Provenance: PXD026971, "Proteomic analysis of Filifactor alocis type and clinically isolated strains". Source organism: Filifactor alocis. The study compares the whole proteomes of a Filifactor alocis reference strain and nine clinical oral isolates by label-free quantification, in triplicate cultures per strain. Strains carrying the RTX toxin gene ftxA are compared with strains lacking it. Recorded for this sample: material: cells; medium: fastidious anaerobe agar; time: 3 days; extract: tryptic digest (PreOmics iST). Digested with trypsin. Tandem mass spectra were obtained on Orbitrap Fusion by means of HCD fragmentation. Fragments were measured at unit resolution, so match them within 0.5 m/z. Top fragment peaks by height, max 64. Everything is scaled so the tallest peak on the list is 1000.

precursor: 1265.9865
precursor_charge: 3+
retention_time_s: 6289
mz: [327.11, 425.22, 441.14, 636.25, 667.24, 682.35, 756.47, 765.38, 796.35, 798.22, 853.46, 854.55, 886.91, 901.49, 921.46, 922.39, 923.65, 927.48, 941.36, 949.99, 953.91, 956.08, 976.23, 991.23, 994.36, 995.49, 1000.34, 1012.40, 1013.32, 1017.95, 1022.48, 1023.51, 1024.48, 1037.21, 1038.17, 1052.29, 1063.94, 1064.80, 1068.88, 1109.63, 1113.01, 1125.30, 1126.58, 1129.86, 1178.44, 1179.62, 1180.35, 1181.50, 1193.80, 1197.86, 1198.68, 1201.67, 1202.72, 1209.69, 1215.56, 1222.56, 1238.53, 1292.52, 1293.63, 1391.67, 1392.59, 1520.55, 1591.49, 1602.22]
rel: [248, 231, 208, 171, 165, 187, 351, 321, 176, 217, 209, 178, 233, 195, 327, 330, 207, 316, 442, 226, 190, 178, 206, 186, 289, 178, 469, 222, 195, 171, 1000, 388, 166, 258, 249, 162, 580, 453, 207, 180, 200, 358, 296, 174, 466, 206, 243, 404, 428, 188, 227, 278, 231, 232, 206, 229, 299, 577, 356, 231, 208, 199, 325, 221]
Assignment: EGQQIEAGQALIQGSVNPNDILEVNGVTGVENYIVK
Estimated probability: 0.90
PTMs: none
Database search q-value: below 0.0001
Source protein: DNA-directed RNA polymerase subunit beta' (rpoC, D6GQ34)
Organism: Filifactor alocis
Observed mass: 3794.938 Da
Peak assignments: [(636.25, "y5"), (765.38, "y6 +E"), (921.46, "y8 +GV"), (1022.48, "y9 +T"), (1178.44, "y11 +GV"), (1292.52, "y12 +N"), (1391.67, "y13 +V"), (1037.21, "y19^2+"), (1215.56, "y23^2+"), (941.36, "b9"), (1012.40, "b10 +A"), (1238.53, "b12 +LI"), (667.24, "b6-H2O"), (994.36, "b10-H2O"), (1520.55, "y29^2+ or y14"), (995.49, "b10-H2O iso1"), (1023.51, "y9 iso1"), (1179.62, "y11 iso1"), (1293.63, "y12 iso1")]